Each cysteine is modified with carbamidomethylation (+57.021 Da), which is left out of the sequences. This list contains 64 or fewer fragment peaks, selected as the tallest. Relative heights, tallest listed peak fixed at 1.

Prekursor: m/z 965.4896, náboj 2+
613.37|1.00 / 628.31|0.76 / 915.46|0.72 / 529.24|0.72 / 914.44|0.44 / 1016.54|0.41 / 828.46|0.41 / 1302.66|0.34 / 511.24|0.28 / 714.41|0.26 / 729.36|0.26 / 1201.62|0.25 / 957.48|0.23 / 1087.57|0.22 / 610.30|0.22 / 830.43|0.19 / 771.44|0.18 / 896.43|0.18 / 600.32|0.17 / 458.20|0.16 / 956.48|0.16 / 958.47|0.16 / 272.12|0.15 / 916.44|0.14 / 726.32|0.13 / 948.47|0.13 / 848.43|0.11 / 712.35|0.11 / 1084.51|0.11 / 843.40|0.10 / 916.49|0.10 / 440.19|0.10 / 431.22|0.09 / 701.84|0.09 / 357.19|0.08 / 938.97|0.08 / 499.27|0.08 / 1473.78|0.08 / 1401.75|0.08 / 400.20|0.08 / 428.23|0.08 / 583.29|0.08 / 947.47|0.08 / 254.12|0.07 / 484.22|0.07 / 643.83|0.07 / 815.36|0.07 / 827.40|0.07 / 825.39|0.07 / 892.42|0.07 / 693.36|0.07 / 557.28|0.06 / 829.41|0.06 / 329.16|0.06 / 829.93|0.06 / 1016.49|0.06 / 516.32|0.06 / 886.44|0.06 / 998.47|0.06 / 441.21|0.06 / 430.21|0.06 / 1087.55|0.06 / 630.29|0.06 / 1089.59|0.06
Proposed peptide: EAAWAVTNATSGGTPQQIK (confidence 99%)
Modifications: none; Chemical formula: C83H132N24O29; Precursor error: +2.8 ppm; Share of listed intensity explained: 69%; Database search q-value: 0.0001
Assignments: 254.12 b_3-H2O, 272.12 b_3, 329.16 int AAW, 357.19 int WAV, 400.20 int AAWA, 428.23 int AWAV, 430.21 a_4, 440.19 b_4-H2O, 458.20 b_4, 511.24 b_5-H2O, 516.32 y_4, 529.24 b_5, 600.32 a_6, 610.30 b_6-H2O, 613.37 y_5, 628.31 b_6, 714.41 y_6, 729.36 b_7, 771.44 y_7, 825.39 b_8-H2O, 828.46 y_8, 829.93 y_16 2+, 843.40 b_8, 886.44 a_9, 896.43 b_9-H2O, 914.44 b_9, 956.48 precursor-H2O 2+, 998.47 b_10-NH3, 1016.54 y_10, 1084.51 b_11-H2O, 1087.57 y_11, 1201.62 y_12, 1302.66 y_13, 1401.75 y_14

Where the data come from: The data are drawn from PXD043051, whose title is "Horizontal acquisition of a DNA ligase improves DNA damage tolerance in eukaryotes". Source species: Adineta vaga. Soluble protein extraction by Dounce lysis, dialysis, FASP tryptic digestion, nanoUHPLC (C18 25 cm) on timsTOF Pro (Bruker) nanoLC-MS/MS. Sample details: material: whole animal soluble protein extract. Digestion enzyme: trypsin. Run on timsTOF Pro.